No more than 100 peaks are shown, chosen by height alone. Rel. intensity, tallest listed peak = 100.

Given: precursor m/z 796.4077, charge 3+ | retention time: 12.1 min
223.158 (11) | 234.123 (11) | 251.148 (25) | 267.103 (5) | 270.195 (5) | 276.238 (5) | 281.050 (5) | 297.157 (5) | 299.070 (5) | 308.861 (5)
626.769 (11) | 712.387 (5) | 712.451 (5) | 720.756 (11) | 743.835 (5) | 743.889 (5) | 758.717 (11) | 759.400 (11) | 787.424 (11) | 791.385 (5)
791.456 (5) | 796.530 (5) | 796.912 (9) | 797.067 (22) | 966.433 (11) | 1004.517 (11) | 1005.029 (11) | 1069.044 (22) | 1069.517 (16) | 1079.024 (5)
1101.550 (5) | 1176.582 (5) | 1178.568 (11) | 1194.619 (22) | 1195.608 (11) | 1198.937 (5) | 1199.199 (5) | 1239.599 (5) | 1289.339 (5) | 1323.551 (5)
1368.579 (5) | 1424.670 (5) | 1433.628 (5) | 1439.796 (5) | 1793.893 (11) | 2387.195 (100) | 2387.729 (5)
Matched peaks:
1194.62  y10
1793.89  y16
1004.52  y18^2+ +TI
1069.04  y19^2+ +E
758.72  y20^3+ +H
251.15  b2 +LH
1176.58  b11-17
223.16  a2
First choice: LHETIEGGEVKPSDKYTELNK, weak
Precursor neutral mass: 2386.201 Da

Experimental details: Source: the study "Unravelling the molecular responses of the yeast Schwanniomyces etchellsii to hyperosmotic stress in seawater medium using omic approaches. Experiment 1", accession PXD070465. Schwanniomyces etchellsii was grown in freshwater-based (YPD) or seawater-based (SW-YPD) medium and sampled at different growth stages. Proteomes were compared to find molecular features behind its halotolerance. Sample details: organism: Schwanniomyces etchellsii; strain: CECT 11406; material: yeast cells. Enzyme used for proteolysis: trypsin. What were the spectra measured on? TripleTOF 6600+.